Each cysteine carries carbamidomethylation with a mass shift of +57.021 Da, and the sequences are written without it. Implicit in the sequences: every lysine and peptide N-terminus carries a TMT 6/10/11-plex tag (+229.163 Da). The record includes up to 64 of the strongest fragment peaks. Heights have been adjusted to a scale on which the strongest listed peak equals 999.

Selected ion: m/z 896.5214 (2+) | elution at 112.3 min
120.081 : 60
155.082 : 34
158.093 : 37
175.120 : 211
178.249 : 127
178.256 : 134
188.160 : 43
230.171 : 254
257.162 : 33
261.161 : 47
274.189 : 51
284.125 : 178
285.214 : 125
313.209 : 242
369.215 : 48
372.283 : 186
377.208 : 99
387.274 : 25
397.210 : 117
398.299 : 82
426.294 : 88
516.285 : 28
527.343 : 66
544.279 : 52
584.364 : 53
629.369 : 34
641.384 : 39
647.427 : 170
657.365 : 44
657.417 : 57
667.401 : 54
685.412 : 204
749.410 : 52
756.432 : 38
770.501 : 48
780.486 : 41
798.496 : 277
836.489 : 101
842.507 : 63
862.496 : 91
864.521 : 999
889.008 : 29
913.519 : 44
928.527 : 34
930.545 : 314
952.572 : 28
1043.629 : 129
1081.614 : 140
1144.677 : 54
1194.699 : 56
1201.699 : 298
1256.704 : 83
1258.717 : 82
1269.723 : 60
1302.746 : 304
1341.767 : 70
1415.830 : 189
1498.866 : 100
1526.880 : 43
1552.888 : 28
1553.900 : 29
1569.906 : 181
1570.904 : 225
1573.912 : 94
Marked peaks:
mz,ion
175.12,y1
274.19,y2
387.27,y3
647.43,y5
930.55,y8
1043.63,y9
1144.68,y10
1201.70,y11
1302.75,y12
1415.83,y13
377.21,b1
749.41,b5
862.50,b6
158.09,y1-NH3
257.16,y2-NH3
913.52,y8-NH3
426.29,b2-CH4SO
527.34,b3-CH4SO
584.36,b4-CH4SO
685.41,b5-CH4SO
798.50,b6-CH4SO
952.57,b8-CH4SO
1081.61,b9-CH4SO
1194.70,b10-CH4SO
1341.77,b11-CH4SO
864.52,parent-CH4SO 2+
284.13,internal PGE
369.22,internal GTLP
397.21,internal LPGE
544.28,internal PGELF
657.37,internal PGELFI
120.08,Imm-F
230.17,cleaved tag
Rank 1: M[Oxidation]ITGTLPGELFIVR - 99%
Molecular formula: C79[13C]4H139N18[15N]O22S
Monoisotopic mass: 1791.0167 Da
Precursor mass error: +6.4 ppm
Share of listed intensity explained: 66%
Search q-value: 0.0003
Measured neutral mass: 1791.028 Da
Termini: one end was not made by the enzyme
Order not fixed by the main ion series: P7-E9, L10-F11

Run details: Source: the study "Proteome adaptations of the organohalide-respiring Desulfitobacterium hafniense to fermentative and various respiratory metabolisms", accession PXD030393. The sample is from Desulfitobacterium hafniense DCB-2. Conditions of this sample: strain: DCB-2; material: cells; extract: OFF-Gel peptide fraction; fraction: 07. Proteolysis: trypsin. Acquisition details: instrument Orbitrap Fusion Lumos, fragmentation HCD.